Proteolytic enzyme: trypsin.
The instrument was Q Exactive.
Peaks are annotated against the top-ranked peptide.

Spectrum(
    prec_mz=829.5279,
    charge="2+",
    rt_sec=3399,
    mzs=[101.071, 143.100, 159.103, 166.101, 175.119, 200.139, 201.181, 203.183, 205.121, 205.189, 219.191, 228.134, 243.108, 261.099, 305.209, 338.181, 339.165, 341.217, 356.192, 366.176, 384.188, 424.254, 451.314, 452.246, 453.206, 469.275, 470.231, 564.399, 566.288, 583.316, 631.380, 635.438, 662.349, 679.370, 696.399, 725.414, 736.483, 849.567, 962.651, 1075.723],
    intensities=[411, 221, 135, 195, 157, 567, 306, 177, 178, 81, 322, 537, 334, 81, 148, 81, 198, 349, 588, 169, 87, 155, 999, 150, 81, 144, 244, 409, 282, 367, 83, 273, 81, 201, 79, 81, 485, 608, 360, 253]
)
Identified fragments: 451.314 y(1) +K(+304.21), 564.399 y(2) +I, 635.438 y(3) +A, 736.483 y(4) +T, 849.567 y(5) +L, 962.651 y(6) +I, 1075.723 y(7) +L, 228.134 b(2) +NL, 356.192 b(3) +Q, 470.231 b(4) +N, 583.316 b(5) +L, 696.399 b(6) +L, 338.181 b(3)-H2O, 339.165 b(3)-NH3, 453.206 b(4)-NH3, 566.288 b(5)-NH3, 679.370 b(6)-NH3, 200.139 a(2), 243.108 internal QN, 341.217 internal NLL, 469.275 internal LQNL, 101.071 immonium Q, 305.209 whole tag
Leading candidate: NLQNLLILTAIK(+304.21) (0.99)
Mods: an iTRAQ 8-plex tag on K12 | Theoretical neutral mass: 1657.0445 Da | Precursor error: -2.0 ppm | Bonds covered: 10 of 11 | Observed mass: 1657.041 Da | Order taken from the database: N1-L2